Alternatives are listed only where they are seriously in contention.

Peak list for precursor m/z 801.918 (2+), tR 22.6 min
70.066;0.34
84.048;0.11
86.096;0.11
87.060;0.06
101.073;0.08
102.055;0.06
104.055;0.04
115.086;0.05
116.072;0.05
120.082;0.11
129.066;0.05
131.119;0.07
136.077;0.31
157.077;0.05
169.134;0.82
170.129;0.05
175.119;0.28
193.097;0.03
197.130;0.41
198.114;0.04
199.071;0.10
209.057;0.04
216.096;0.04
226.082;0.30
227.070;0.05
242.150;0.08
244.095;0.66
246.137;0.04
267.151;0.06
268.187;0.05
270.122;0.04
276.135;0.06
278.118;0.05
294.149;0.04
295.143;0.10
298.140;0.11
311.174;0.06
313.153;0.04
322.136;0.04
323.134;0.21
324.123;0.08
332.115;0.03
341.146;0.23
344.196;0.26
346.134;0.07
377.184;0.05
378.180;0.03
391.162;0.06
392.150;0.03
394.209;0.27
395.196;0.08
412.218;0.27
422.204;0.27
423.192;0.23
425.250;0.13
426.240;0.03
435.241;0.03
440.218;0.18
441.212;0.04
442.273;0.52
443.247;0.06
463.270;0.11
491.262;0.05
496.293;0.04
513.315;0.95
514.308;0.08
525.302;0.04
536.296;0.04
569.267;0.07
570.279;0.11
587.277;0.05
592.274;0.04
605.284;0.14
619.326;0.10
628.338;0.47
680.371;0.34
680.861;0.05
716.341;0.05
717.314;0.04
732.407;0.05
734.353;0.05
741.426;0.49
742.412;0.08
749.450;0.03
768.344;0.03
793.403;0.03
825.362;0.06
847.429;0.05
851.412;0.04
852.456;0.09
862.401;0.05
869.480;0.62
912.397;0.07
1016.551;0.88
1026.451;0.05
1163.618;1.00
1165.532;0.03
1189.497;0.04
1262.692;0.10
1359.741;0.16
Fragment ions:
mz,ion
1163.618,y10
513.315,y5
1016.551,y9
169.134,PV-CO internal
244.095,b2
869.480,y8
442.273,y4
741.426,y7
628.338,y6
197.130,PV internal
680.371,y12(2+)
70.066,P immonium
226.082,b2-H2O
175.119,y1
394.209,VFF internal
412.218,a4
422.204,b4-H2O
344.196,PVF internal
341.146,b3
423.192,b4-NH3
323.134,b3-H2O
440.218,b4
1359.741,y12
425.250,y4-NH3
120.082,F immonium
86.096,L/I immonium
1262.692,y11
619.326,PVFFQ internal
295.143,FF internal
852.456,y8-NH3
324.123,b3-NH3
101.073,Q immonium
242.150,QL internal
569.267,b5-H2O
311.174,NPV internal
267.151,FF-CO internal
102.055,a1
276.135,FQ internal
491.262,PVFF internal
587.277,b5
734.353,b6
680.861,y12(2+) M+1
227.070,b2-NH3
716.341,b6-H2O
732.407,PVFFQL internal
862.401,b7
313.153,a3
216.096,a2
496.293,y5-NH3
717.314,b6-NH3
435.241,y8(2+)
426.240,y8-H2O(2+)
793.403,parent-NH3(2+)
Interpretation: ENPVFFQLDAPAVR
Reliability: 0.99
Modified residues: none
Elemental formula: C74H111N19O21
Monoisotopic mass: 1601.8202 Da
Bond coverage: 10 of 13
Peptide ends: one end was not made by the enzyme

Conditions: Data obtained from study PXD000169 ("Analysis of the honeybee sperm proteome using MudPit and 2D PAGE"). The sample originates from Apis mellifera. Recorded for this sample: material: sperm; time: adult male, 2-3 weeks after emergence; method: MudPIT, strong cation exchange then C18, Agilent QTOF. Proteins were cut into peptides with trypsin.